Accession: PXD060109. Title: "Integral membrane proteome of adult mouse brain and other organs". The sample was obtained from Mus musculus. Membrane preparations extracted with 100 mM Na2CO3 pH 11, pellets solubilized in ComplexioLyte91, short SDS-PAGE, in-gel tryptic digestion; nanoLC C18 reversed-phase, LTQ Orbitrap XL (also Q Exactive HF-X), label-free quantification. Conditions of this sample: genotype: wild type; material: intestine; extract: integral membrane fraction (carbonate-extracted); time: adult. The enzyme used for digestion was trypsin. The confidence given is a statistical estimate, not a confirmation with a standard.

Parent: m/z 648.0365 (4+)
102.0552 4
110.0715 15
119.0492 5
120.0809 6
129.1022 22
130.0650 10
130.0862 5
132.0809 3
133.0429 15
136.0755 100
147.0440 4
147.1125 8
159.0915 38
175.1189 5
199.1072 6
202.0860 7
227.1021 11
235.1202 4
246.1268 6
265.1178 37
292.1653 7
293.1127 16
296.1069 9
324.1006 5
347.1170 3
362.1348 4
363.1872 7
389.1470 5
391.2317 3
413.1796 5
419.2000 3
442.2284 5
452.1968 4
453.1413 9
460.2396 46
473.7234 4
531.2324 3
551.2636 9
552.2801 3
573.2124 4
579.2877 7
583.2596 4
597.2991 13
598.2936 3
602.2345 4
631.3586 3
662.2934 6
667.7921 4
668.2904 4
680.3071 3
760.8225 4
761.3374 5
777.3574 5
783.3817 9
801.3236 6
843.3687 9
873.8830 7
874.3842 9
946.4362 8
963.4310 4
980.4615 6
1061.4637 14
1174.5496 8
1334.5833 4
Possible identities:
* YEC[+57.0215]YKVPEWC[+57.0215]LDYWHPSEK (0.99)
Modifications: carbamidomethylation on C3 and carbamidomethylation on C10
Precursor mass error: +1.1 ppm
Cleavages seen: 13 of 18
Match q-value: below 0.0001
From protein: NADH dehydrogenase [ubiquinone] 1 beta subcomplex subunit 9 (Ndufb9, Q9CQJ8)
Location: 94-112
Protein's organism: Mus musculus
Stretches of unproven order: Y1-E2, Y4-V6, P7-E8, S17-E18
Peak annotations:
ion	m/z
y1	147.1125
y3	363.1872
y4	460.2396
y5	597.2991
y6	783.3817
y7	946.4362
y7++	473.7234
y8	1061.4637
y8++	531.2324
y9	1174.5496
y10	1334.5833
y10++	667.7921
y11++	760.8225
y13++	873.8830
b2	293.1127
b3	453.1413
b6	843.3687
y1-H2O	129.1022
y1-NH3	130.0862
y4-H2O	442.2284
y5-H2O	579.2877
b6-H2O++	413.1796
a2	265.1178
internal PE-CO	199.1072
internal PE	227.1021
internal HP	235.1202
internal YK	292.1653
internal C[+57.0215]Y-CO	296.1069
internal C[+57.0215]Y	324.1006
internal WC[+57.0215]	347.1170
internal C[+57.0215]LD	389.1470
internal YKV	391.2317
internal C[+57.0215]YK	452.1968
internal C[+57.0215]YKV	551.2636
internal PEWC[+57.0215]	573.2124
internal DYWH	602.2345
internal PEWC[+57.0215]LD	801.3236
imm. E	102.0552
imm. H	110.0715
imm. C(cam)	133.0429
imm. Y	136.0755
imm. W	159.0915
y10++ 13C	668.2904
y13++ 13C	874.3842